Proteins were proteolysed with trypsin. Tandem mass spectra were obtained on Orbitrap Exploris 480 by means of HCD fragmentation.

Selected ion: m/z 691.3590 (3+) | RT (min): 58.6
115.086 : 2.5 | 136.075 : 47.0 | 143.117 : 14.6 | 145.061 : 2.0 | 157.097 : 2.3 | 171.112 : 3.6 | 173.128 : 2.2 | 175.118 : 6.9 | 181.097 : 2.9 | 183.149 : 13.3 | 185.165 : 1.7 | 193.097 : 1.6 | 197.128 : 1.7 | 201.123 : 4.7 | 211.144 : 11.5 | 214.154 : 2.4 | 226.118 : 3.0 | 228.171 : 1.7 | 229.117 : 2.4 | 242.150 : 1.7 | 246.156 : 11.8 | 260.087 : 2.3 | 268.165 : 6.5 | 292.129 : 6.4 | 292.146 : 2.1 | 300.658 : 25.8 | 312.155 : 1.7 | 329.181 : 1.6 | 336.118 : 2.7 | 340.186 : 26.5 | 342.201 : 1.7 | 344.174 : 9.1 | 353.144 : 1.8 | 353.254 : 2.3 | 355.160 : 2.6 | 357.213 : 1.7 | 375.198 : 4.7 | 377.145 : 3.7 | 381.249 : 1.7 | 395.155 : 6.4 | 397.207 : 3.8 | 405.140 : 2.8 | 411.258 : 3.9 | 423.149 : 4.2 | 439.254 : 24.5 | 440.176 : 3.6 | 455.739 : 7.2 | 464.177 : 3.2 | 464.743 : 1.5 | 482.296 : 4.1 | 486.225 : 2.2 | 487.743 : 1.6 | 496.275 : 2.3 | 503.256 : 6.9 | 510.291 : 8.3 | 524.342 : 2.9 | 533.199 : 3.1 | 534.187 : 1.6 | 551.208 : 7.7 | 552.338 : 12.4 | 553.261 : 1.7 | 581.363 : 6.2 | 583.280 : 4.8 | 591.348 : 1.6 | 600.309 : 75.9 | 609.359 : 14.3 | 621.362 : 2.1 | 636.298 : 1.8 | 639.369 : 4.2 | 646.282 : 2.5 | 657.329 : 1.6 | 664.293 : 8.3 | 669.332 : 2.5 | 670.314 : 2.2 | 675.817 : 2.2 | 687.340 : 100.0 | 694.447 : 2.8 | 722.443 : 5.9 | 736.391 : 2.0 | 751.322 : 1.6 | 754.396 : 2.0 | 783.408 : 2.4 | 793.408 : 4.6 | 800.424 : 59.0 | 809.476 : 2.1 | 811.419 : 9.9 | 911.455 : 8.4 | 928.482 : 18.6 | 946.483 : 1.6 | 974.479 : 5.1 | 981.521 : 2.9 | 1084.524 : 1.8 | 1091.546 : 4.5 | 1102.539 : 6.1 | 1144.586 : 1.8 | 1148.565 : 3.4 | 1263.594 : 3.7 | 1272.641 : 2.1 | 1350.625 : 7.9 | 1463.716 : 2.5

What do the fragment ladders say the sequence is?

With a charge of 3+, the precursor at m/z 691.3590 amounts to 2071.055 Da as a neutral molecule.

y fragments, read from the C-terminus, starting with one water and one proton (19.018):
y1 175.118: +156.100 = R
y2 246.156: +71.038 = A
y3 375.198: +129.042 = E
y4 503.256: +128.058 = Q
y5 600.309: +97.053 = P
y6 687.340: +87.031 = S
y7 800.424: +113.084 = L/I
y8 928.482: +128.058 = Q
y9 1091.546: +163.064 = Y
y10 1148.565: +57.019 = G
y11 1263.594: +115.029 = perhaps D
y12 1350.625: +87.031 = S
y13 1463.716: +113.091 = L/I
End of the y ladder to MH+: 608.35 = an open gap

Starting from a proton (1.007), the b series reads from the N-terminus:
b2 171.112: +170.105 = perhaps A + V, or G + L/I (order unknown)
b3 268.165: +97.053 = P
b4 381.249: +113.084 = L/I
b5 510.291: +129.042 = E
b6 609.359: +99.068 = V
b7 722.443: +113.084 = L/I
b8 809.476: +87.033 = S
b10 981.521: +172.045 = perhaps D + G (order unknown)
b11 1144.586: +163.065 = Y
b12 1272.641: +128.055 = Q

Sequence with mass gaps: {170.105}PLEVLS{115.029}GYQLSPQEAR. L = Leu or Ile.

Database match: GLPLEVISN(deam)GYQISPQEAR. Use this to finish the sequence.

170.105 = GL (calculated 170.106)
115.029 = N(deam) (calculated 115.027)
Total: 2071.059 Da calculated, 2071.055 Da from the precursor.

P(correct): 0.99
Identified fragments: 136.075 Y immonium, 143.117 a2, 171.112 b2, 173.128 int(IS-CO), 175.118 y1, 183.149 int(LP-CO), 201.123 int(IS), 211.144 int(LP), 214.154 int(QI-CO), 226.118 int(PQ), 229.117 int(EV), 242.150 int(QI), 246.156 y2, 260.087 int(SN(deam)G), 268.165 b3, 292.129 int(YQ), 292.146 y5-NH3^2+, 300.658 y5^2+, 329.181 int(QIS), 336.118 int(N(deam)GY), 340.186 int(PLE), 342.201 int(LEV), 344.174 y6^2+, 353.254 a4, 355.160 int(PQE), 375.198 y3, 381.249 b4, 423.149 int(SN(deam)GY), 439.254 int(PLEV), 455.739 y8-H2O^2+, 464.177 int(N(deam)GYQ), 464.743 y8^2+, 482.296 a5, 486.225 y4-NH3, 503.256 y4, 510.291 b5, 552.338 int(PLEVI), 581.363 a6, 583.280 y5-NH3, 591.348 b6-H2O, 600.309 y5, 609.359 b6, 639.369 int(PLEVIS), 669.332 y6-H2O, 670.314 y6-NH3, 675.817 y12^2+, 687.340 y6, 694.447 a7, 722.443 b7, 800.424 y7, 809.476 b8, 911.455 y8-NH3, 928.482 y8, 981.521 b10, 1091.546 y9, 1144.586 b11, 1148.565 y10, 1263.594 y11, 1272.641 b12, 1350.625 y12, 1463.716 y13